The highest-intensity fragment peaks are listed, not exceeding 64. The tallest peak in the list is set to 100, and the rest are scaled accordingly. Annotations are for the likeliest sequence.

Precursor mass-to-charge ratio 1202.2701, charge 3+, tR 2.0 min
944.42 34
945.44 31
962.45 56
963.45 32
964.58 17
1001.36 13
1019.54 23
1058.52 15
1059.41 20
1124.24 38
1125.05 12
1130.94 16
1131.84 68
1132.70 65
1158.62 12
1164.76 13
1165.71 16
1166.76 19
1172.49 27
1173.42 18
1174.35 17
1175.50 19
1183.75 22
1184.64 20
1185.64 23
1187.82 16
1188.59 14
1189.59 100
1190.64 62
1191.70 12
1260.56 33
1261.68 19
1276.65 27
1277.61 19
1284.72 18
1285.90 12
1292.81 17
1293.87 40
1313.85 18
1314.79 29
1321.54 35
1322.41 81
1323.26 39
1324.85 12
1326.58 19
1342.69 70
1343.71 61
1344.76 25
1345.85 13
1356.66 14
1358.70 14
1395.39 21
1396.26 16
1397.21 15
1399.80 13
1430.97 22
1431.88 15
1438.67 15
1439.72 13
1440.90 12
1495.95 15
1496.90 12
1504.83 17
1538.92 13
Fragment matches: no ion series assigned
Leading candidate: no peptide assigned
Precursor neutral mass: 3603.788 Da

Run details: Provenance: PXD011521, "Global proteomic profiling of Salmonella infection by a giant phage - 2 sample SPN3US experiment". Peptides were produced with trypsin as the protease. Instrument of acquisition: LTQ Orbitrap Velos. Fragment m/z values are accurate only to about 0.5.